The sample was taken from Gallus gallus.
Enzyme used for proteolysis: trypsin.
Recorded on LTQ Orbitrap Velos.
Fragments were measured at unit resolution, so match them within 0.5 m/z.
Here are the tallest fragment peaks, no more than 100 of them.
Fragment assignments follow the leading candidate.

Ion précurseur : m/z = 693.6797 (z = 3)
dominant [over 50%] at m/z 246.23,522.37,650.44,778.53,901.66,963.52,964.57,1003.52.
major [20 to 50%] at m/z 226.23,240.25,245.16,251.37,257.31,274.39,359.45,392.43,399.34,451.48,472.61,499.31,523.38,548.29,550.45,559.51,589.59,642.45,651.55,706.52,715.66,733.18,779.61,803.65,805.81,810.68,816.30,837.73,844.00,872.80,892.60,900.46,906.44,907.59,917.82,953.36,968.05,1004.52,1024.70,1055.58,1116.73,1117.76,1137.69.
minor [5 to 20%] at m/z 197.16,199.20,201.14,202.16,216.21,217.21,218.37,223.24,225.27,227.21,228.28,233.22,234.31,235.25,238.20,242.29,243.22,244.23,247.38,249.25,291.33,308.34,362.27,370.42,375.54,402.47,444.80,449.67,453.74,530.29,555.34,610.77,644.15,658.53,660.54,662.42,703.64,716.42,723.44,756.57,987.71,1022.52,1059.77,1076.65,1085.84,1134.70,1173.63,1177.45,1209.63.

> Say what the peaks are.
b3^2 201.14 | a2 226.23 | y2 246.23 | y3 359.45 | y4 522.37 | y4+i 523.38 | b4 530.29 | y5 650.44 | b13^2 715.66 | y6 778.53 | y7 906.44 | b16^2 917.82 | y8 963.52 | y8+i 964.57 | b9 1003.52 | b9+i 1004.52 | y9 1076.65 | b10 1116.73 | b10+i 1117.76 | b11 1173.63

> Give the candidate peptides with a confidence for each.
- RPFESEEGALGQQQYLAR (near certain)

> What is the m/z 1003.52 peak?
m/z 1003.52 is due to b9, that is, the first 9 residues (RPFESEEGA), charge 1+.

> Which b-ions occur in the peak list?
b3, b4, b9, b10, b11, b13 and b16.

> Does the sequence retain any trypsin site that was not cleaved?
Count: 0.